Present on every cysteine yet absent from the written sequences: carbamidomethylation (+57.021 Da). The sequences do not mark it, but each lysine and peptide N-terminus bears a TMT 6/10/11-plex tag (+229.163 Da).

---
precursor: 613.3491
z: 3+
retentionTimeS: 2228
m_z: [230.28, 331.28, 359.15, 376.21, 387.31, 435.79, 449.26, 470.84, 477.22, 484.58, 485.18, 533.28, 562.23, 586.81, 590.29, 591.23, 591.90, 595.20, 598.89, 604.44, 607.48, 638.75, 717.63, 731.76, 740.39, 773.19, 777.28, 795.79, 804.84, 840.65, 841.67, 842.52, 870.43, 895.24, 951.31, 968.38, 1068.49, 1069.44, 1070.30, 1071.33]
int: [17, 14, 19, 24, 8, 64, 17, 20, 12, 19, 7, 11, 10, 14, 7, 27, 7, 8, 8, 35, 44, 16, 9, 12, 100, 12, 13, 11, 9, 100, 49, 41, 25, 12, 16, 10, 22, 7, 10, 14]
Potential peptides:
* EPVREGAPPNWK [firm]
Chemical formula: C78[13C]8H134N20[15N]2O22
Explained intensity: 42%
Cleavages seen: 6 of 11
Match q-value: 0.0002
Source protein: Actin-like protein 6B (Actl6b, Q99MR0)
Neutral mass: 1837.025 Da
Residues whose order the peaks leave open: P2-G6, P9-N10
Ion assignments:
b1	359.15
y1	376.21
y4^2+	387.31
y5^2+	435.79
b6^2+	449.26
b7^2+	484.58
b8^2+	533.28
y2	562.23
precursor-18^3+	607.48
b10^2+	638.75
y11^2+	740.39
y5	870.43
b7	968.38

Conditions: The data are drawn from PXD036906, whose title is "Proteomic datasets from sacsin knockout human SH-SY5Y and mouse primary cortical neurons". The origin of the sample is Mus musculus. Digestion protease: trypsin. The data were collected using CID fragmentation. The fragment scans are low resolution (about ±0.5 m/z).